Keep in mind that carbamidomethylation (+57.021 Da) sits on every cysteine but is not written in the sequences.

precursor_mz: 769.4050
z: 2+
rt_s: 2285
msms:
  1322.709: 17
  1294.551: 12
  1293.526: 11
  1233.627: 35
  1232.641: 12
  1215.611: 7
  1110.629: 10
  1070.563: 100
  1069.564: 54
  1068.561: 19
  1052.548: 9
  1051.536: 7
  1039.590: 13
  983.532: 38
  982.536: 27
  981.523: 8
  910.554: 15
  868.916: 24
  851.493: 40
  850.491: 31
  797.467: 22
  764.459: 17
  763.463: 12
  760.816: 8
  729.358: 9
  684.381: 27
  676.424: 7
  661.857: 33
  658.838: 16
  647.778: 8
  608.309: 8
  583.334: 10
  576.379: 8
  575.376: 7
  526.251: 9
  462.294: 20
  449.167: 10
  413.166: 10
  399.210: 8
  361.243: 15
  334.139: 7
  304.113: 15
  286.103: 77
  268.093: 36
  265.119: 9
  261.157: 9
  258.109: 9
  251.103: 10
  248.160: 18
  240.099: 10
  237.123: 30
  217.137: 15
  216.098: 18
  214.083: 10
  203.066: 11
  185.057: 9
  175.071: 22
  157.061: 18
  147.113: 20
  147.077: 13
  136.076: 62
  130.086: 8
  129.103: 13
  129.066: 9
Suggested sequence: TNPDAELITAISHR
Estimated confidence: 0.90
Elemental formula: C65H108N20O23
Observed mass: 1536.795 Da
Annotation: 216.098 = b2; 399.210 = y3; 583.334 = y5; 661.857 = y12++; 684.381 = y6; 797.467 = y7; 910.554 = y8; 1039.590 = y9; 1110.629 = y10; 1322.709 = y12
Likely also present: DSTYSMSSTLTLTK (2+), giving 147.113 = y1; 203.066 = b2; 248.160 = y2; 304.113 = b3; 361.243 = y3; 462.294 = y4; 575.376 = y5; 676.424 = y6; 763.463 = y7; 850.491 = y8; 1068.561 = y10

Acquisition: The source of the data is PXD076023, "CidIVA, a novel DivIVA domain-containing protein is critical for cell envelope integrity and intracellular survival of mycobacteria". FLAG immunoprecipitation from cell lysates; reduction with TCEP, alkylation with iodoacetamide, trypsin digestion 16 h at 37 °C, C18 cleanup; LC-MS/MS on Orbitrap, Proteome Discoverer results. Sample conditions: organism: Mycobacterium smegmatis; material: cell lysate immunoprecipitate; treatment: anti-FLAG pull-down; time: 12 h growth. Protein cleavage by trypsin. Spectra were acquired by HCD fragmentation; the instrument was orbitrap.